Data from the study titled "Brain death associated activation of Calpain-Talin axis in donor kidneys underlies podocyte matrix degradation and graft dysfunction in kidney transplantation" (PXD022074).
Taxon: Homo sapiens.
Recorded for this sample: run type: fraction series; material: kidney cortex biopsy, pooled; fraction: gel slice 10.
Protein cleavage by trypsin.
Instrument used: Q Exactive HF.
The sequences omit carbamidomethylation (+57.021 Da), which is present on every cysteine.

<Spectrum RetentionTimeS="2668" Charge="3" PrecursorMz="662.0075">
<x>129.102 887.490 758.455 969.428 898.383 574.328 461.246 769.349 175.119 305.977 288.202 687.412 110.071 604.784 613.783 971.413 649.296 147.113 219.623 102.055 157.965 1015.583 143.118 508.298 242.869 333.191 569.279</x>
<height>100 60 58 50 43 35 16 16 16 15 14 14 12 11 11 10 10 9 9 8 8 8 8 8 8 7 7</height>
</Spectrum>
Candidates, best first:
  [+26.0157]-ERQEAEEAKEALLQASR [likely]
Neutral mass: 1983.001 Da
Interpreted peaks:
887.49  y8
758.46  y7
969.43  b8
898.38  b7
574.33  y5
461.25  y4
769.35  b6
175.12  y1
687.41  y6
604.78  b10-H2O^2
613.78  b10^2
649.30  b11^2
102.06  imm E
1015.58  y9
508.30  y9^2
333.19  y3
569.28  b4